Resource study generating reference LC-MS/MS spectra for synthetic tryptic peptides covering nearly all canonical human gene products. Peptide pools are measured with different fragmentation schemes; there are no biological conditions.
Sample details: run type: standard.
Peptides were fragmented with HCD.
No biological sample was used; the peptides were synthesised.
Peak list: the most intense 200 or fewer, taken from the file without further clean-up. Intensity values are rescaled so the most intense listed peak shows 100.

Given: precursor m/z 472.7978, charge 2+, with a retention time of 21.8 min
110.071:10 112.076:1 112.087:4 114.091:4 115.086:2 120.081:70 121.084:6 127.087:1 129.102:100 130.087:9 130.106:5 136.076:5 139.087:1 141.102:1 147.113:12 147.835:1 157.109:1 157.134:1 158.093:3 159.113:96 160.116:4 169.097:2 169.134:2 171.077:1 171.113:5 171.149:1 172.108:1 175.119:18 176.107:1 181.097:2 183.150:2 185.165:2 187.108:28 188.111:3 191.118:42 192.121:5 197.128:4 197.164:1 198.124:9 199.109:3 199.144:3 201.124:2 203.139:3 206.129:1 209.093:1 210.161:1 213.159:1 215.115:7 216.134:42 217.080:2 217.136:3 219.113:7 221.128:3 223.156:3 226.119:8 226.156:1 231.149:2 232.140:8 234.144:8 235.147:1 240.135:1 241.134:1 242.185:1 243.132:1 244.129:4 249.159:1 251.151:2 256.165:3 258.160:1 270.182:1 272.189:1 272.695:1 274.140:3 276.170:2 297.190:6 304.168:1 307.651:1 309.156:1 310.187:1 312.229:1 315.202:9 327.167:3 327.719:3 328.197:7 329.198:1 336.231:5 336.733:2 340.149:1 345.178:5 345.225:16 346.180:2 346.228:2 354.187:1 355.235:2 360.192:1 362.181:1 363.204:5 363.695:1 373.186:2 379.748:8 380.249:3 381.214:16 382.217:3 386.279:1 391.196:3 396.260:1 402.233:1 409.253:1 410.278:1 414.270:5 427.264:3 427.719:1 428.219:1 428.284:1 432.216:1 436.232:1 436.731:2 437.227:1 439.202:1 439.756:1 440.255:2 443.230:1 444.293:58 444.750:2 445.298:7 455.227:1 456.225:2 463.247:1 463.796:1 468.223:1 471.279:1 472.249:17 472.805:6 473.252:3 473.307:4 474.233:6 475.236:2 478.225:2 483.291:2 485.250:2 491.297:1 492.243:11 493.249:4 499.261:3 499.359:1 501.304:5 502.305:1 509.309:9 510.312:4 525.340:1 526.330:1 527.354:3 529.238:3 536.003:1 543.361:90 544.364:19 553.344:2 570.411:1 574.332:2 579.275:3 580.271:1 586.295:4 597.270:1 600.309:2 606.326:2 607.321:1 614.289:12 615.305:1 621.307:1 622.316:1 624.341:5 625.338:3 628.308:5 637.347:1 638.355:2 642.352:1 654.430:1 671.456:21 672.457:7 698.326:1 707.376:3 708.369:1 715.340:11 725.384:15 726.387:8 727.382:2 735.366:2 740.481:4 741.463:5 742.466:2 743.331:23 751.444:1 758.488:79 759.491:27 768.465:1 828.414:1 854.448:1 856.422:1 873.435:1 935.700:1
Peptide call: SVSKVVLGR, 99%
Modified residues: none; Theoretical neutral mass: 943.5815 Da; Precursor mass error: -0.4 ppm; Intensity explained: 50%; Bond coverage: 7 of 8; Order not fixed by the main ion series: S1-V2
Fragment ions: 112.09 imm(R-17) | 157.11 y1-18 | 158.09 y1-17 | 159.11 a2 | 160.12 a2 isotope | 169.10 b2-18 | 171.11 internal LG | 171.15 internal VV-28 | 175.12 y1 | 185.17 internal VL-28 | 187.11 b2 | 188.11 b2 isotope | 198.12 internal SK-18 | 199.14 internal VV | 213.16 internal VL | 215.12 y2-17 | 216.13 internal SK | 217.14 internal SK isotope | 232.14 y2 | 270.18 internal VLG | 274.14 b3 | 297.19 internal VSK-18 | 312.23 internal VVL | 315.20 internal VSK | 327.72 y6-17(2+) | 328.20 y3-17 | 329.20 y3-17 isotope | 336.23 y6(2+) | 336.73 y6(2+) isotope | 345.23 y3 | 346.23 y3 isotope | 379.75 y7(2+) | 380.25 y7(2+) isotope | 402.23 b4 | 414.27 internal VSKV | 427.26 y4-17 | 444.29 y4 | 445.30 y4 isotope | 463.80 precursor-18(2+) | 473.31 a5 | 483.29 b5-18 | 501.30 b5 | 502.31 b5 isotope | 526.33 y5-17 | 543.36 y5 | 544.36 y5 isotope | 654.43 y6-17 | 671.46 y6 | 672.46 y6 isotope | 740.48 y7-18 | 741.46 y7-17 | 742.47 y7-17 isotope | 758.49 y7 | 759.49 y7 isotope